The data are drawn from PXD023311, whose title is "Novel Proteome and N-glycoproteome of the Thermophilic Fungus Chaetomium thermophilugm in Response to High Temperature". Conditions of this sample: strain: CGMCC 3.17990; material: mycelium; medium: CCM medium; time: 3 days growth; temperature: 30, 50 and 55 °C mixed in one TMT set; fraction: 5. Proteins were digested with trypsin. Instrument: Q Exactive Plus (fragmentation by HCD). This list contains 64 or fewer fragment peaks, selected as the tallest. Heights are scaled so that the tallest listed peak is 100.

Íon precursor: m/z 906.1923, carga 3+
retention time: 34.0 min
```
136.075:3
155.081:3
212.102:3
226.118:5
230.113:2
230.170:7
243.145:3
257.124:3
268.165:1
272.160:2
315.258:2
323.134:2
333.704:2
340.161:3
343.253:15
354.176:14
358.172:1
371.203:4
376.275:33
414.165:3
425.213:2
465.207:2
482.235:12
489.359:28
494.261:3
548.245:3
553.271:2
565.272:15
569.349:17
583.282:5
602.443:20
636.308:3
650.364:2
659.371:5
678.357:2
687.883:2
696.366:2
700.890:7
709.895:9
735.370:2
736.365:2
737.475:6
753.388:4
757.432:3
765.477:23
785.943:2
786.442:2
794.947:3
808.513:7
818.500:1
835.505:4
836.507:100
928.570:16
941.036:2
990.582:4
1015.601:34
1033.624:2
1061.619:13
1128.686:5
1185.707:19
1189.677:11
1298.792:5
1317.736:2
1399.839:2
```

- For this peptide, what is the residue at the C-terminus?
  Lysine, K.

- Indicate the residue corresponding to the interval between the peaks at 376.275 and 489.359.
  For a gap of 113.084, the match is leucine or isoleucine (L/I), with residue mass 113.084.

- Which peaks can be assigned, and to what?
  376.275: y1, 489.359: y2, 602.443: y3, 928.570: y5, 1015.601: y6, 1128.686: y7, 1185.707: y8, 1298.792: y9, 1399.839: y10, 941.036: y15 2+, 343.253: b1, 569.349: b3, 765.477: b5, 836.507: b6, 990.582: b8, 1061.619: b9, 1189.677: b10, 1317.736: b11, 818.500: b6-H2O, 315.258: a1, 737.475: a5, 808.513: a6, 1033.624: a9, 155.081: int PG, 212.102: int QT-H2O, 226.118: int APG, 230.113: int QT, 257.124: int QQ, 268.165: int PVA, 272.160: int TLG, 340.161: int QQT-H2O, 354.176: int PGAQ, 358.172: int QQT, 414.165: int SYY, 482.235: int PGAQQ, 494.261: int PEPVA, 583.282: int PGAQQT, 136.075: Y immonium, 230.170: intact tag

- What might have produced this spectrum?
  [TMT6plex]-LPEPVAPGAQQTLGISYYLLK[TMT6plex] (high, 99%)

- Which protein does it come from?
  Dolichyl-diphosphooligosaccharide--protein glycosyltransferase subunit 1 (CTHT_0057180, G0SCG8, Chaetomium thermophilum), residues 114 to 134.